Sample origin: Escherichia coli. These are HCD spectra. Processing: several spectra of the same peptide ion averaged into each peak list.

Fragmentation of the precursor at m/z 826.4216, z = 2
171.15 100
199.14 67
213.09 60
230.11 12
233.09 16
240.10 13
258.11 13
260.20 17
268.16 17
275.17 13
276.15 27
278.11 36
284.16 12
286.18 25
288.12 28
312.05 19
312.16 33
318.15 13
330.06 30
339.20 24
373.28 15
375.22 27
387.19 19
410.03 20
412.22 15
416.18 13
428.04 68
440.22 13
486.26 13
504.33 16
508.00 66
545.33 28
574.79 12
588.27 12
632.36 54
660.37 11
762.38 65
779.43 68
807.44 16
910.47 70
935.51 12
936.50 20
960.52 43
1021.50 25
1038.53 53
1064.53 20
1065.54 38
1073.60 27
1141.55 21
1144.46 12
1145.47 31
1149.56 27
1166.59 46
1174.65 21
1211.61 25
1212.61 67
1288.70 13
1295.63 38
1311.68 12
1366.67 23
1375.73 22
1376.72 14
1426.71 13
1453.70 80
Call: VVSAEQQMFSGLVEK 0.99
Molecular formula: C72H118N18O24S | Calculated mass: 1650.8287 Da
Fragment ions: 171.15 -> a2, 1453.70 -> y13, 910.47 -> y8, 779.43 -> y7, 199.14 -> b2, 632.36 -> y6, 1038.53 -> y9, 1166.59 -> y10, 1295.63 -> y11, 545.33 -> y5, 288.12 -> internal SAE, 375.22 -> y3, 1149.56 -> y10-NH3, 276.15 -> y2, 286.18 -> b3, 1021.50 -> y9-NH3, 339.20 -> b4-H2O, 1366.67 -> y12, 387.19 -> internal VSAE, 268.16 -> b3-H2O, 258.11 -> internal EQ, 486.26 -> b5, 240.10 -> internal EQ-H2O, 416.18 -> internal SAEQ, 230.11 -> internal EQ-CO, 574.79 -> y10-H2O++